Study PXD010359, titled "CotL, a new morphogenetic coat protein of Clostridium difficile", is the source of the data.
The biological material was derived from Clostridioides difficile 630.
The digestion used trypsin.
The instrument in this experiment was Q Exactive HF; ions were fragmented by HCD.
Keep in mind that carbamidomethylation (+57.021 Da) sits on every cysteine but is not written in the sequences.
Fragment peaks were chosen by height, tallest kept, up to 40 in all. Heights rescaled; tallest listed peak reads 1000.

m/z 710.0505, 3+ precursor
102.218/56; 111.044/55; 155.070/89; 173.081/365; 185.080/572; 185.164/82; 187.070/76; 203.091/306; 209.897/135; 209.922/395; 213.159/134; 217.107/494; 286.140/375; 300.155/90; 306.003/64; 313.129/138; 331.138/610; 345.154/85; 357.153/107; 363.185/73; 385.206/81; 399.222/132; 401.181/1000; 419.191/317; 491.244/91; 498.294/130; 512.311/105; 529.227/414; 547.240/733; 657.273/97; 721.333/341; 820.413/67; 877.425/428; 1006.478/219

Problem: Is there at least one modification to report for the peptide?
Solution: No reportable modification.

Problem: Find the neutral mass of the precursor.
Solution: It is 2127.130 Da, since (m/z − 1.00728) × 3 gives that value.

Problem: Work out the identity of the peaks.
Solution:
  363.185 y3
  491.244 y4
  721.333 y6
  820.413 y7
  877.425 y8
  1006.478 y9
  187.070 b2
  286.140 b3
  385.206 b4
  498.294 b5
  300.155 IDA internal
  399.222 VIDA internal

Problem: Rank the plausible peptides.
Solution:
1. ADVVLIVIDALEGVTEQDTK (confident)

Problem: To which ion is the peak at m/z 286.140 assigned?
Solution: The peak at m/z 286.140 comes from b3, that is, the first 3 residues (ADV), charge 1+.

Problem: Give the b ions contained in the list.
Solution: b2, b3, b4 and b5.

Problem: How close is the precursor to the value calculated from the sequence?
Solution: Theory gives m/z 710.0510; the error is then -0.7 ppm.